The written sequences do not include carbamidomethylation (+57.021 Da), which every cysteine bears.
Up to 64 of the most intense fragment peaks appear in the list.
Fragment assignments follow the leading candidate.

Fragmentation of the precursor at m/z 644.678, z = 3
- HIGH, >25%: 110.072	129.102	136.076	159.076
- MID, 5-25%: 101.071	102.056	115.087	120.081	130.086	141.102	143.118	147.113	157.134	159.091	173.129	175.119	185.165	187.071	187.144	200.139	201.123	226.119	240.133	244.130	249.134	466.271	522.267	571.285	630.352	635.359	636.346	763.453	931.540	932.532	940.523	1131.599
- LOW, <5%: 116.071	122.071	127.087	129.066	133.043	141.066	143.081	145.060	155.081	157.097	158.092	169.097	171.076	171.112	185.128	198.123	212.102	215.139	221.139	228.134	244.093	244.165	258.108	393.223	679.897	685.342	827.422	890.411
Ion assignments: {"y1": 175.119, "y3": 393.223, "y4": 522.267, "y5": 635.359, "y6": 763.453, "y8": 931.540, "y8^2+": 466.271, "y10": 1131.599, "y11^2+": 630.352, "y12^2+": 679.897, "b2": 187.071, "y1-NH3": 158.092, "a2": 159.076, "Imm-E": 102.056, "Imm-F": 120.081}
Shortlist:
  DASGN[+0.9840]KVKAEPAKIEAFR - 0.98
Modifications: deamidation on N5
Calculated mass: 1931.0112 Da
Matched intensity: 28%
Cleavages seen: 10 of 17
Species: Homo sapiens
Stretches of unproven order: D1-A2, S3-K6, A9-E10, P11-A12, A16-F17

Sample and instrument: Derived from Homo sapiens. Proteolytic enzyme: trypsin. The method of fragmentation was HCD.